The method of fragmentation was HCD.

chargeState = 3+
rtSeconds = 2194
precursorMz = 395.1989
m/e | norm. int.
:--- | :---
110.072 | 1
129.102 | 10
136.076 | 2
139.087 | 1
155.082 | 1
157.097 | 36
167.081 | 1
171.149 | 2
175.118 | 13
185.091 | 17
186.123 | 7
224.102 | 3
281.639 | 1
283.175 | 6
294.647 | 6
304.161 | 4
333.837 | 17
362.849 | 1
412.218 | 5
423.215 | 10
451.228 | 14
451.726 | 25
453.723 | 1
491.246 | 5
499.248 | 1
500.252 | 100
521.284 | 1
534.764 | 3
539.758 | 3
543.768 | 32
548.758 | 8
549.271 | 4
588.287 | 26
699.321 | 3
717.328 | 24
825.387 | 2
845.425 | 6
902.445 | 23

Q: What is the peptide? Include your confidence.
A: PSPGKEHFER, probability 99%

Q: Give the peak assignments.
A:
mz,ion
500.252,y8²⁺
157.097,a2
543.768,y9²⁺
588.287,y4
451.726,y7²⁺
717.328,y5
902.445,y7
185.091,b2
333.837,y8³⁺
451.228,y3
175.118,y1
423.215,y6²⁺
186.123,GK internal
845.425,y6
294.647,y4²⁺
283.175,PGK internal
412.218,PGKE internal
491.246,y8-H2O²⁺
304.161,y2
534.764,y9-H2O²⁺
699.321,y5-H2O
155.082,PG internal
362.849,y9³⁺
167.081,b2-H2O
110.072,imm(H)